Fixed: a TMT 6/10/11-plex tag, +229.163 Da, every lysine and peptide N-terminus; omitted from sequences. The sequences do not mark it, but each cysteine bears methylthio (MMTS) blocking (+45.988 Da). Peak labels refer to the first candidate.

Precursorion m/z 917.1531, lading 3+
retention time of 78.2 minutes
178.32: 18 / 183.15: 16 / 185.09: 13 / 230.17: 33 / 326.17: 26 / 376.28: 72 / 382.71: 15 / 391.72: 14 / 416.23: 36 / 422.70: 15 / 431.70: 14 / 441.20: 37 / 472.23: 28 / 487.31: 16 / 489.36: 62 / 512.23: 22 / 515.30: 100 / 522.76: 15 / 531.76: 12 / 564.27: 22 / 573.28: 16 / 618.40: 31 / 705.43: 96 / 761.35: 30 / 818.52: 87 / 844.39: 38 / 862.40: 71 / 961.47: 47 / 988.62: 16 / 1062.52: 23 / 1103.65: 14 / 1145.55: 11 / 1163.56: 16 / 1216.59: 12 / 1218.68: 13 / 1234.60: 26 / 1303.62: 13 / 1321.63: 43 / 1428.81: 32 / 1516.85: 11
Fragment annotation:
y1	376.28
y2	489.36
y3	618.40
y4	705.43
y5	818.52
y7	988.62
y8	1103.65
y9	1218.68
y11	1428.81
b2	416.23
b3	515.30
b5	761.35
b6	862.40
b7	961.47
b8	1062.52
b9	1163.56
b10	1234.60
b11	1321.63
b6-H2O	844.39
b9-H2O	1145.55
b10-H2O	1216.59
b11-H2O	1303.62
a3	487.31
int. SP	185.09
int. EVP	326.17
int. PLDD	441.20
int. PLDDA	512.23
whole tag	230.17
Peptide: GEVPCTVTTASPLDDAVLSELK - confident, 99%
Calculated mass: 2748.4331 Da
Matched intensity: 84%
Bonds covered: 17 of 21
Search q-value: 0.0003
Taxon: Mus musculus

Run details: Organism(s): Mus musculus. Proteins were subjected to digestion with trypsin. Instrument for these spectra: Orbitrap Fusion Lumos.